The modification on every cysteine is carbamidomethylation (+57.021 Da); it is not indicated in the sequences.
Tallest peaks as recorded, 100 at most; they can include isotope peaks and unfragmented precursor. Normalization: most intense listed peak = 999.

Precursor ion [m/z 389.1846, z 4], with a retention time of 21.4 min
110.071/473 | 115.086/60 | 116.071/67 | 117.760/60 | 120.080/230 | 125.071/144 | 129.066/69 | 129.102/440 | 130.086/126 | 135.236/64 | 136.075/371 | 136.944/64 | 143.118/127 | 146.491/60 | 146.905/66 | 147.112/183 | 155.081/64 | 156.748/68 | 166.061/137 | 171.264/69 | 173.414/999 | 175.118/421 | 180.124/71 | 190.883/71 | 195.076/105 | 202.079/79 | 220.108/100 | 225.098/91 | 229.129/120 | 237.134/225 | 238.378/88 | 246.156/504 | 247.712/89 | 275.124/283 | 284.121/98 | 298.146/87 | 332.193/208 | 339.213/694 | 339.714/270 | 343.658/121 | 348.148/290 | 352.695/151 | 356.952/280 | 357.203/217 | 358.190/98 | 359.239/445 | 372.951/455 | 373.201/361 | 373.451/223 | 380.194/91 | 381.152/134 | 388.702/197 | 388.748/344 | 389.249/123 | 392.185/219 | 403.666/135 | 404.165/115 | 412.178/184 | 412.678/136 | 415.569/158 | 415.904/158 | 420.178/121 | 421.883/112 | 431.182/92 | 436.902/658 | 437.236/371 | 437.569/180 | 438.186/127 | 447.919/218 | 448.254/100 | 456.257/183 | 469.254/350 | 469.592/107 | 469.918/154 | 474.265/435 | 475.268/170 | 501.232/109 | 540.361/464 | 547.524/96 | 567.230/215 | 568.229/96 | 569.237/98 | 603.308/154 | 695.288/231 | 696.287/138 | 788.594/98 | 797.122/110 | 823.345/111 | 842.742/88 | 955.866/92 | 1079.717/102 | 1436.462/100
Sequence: HHYEQQQEDLAR 99%
Mods: none
Formula: C65H96N22O23
Precursor neutral mass: 1552.709 Da
Order taken from the database: none
Peak identities:
110.071,imm H
136.075,imm Y
175.118,y1
180.124,y3++
229.129,y2-NH3
246.156,y2
275.124,b2
284.121,b4++
348.148,b5++
359.239,y3
403.666,b6-NH3++
404.165,b6-NH3++ 13C
412.178,b6++
412.678,b6++ 13C
420.178,b3-H2O
438.186,b3
456.257,y4-H2O
474.265,y4
475.268,y4 13C
567.230,b4
568.229,b4 13C
603.308,y5
695.288,b5
696.287,b5 13C
823.345,b6

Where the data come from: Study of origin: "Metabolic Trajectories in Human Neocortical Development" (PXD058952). Species: Homo sapiens. Digestion of the proteins employed trypsin. Precursors were fragmented using HCD; instrument: Orbitrap Fusion.